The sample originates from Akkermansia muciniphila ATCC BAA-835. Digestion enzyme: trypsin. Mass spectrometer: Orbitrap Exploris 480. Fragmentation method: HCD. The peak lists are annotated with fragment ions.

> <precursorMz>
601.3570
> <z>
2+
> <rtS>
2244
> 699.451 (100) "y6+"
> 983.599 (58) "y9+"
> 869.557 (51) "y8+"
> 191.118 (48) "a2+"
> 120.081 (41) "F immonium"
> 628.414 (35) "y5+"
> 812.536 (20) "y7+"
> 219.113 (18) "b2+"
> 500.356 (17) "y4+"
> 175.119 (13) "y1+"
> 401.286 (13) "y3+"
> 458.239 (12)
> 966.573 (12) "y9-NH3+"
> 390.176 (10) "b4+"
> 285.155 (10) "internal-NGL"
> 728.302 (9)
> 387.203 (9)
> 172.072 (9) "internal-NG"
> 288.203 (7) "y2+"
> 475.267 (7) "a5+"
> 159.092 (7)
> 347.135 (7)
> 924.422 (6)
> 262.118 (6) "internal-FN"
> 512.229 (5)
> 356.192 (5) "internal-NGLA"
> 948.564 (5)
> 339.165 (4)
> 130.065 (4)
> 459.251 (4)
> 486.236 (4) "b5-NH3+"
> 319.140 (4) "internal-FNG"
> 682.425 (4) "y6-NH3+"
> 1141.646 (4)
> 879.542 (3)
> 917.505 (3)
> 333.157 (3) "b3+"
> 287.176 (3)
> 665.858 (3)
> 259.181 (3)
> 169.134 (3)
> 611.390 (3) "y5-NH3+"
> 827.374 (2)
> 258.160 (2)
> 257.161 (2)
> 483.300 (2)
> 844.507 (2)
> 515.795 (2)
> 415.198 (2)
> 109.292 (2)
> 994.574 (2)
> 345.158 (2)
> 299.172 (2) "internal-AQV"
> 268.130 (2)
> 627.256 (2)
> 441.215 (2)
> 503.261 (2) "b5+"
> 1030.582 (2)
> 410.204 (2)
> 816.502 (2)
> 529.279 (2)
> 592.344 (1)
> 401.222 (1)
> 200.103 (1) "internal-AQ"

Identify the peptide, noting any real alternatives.
AFNGLAQVILR 0.99

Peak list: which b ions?
b2, b3, b4 and b5.

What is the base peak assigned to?
That's y6+ at m/z 699.451, in other words the last 6 residues (AQVILR), charge 1+.

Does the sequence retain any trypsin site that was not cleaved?
There are none.